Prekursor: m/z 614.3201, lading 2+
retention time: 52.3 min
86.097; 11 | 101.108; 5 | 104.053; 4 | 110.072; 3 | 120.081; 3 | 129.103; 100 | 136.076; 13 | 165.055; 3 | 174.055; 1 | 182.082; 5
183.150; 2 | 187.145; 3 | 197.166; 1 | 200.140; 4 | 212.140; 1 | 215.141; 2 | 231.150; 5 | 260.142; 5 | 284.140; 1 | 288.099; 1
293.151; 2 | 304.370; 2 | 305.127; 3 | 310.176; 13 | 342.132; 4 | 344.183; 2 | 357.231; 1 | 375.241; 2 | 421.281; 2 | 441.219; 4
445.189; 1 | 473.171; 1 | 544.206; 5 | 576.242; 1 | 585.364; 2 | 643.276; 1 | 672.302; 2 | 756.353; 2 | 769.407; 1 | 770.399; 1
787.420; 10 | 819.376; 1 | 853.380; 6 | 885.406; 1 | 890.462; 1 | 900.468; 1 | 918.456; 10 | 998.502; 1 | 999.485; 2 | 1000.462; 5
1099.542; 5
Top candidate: KTIEISDMKY (prob. 99%)
Mods: none
Calculated mass: 1226.6217 Da
Precursor mass error: +3.2 ppm
Protein: Ankyrin repeat and BTB/POZ domain-containing protein 2 (ABTB2, Q8N961)
Observed mass: 1226.626 Da
Peaks accounted for:
m/z 182.082: y1 +Y
m/z 310.176: y2 +K
m/z 441.219: y3 +M
m/z 643.276: y5 +SD
m/z 756.353: y6 +I
m/z 885.406: y7 +E
m/z 998.502: y8 +I
m/z 1099.542: y9 +T
m/z 585.364: b5
m/z 787.420: b7 +SD
m/z 918.456: b8 +M
m/z 293.151: y2-NH3
m/z 212.140: b2-H2O
m/z 769.407: b7-H2O
m/z 770.399: b7-NH3
m/z 101.108: a1
m/z 344.183: internal TIE
m/z 86.097: imm. L/I
m/z 104.053: imm. M
m/z 136.076: imm. Y

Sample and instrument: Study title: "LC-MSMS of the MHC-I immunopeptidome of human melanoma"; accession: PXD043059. The biological material was derived from Homo sapiens. Sample details: extract: MHC class I immunoprecipitated peptides. These peptides were analyzed without prior protease digestion. Acquisition was done on orbitrap.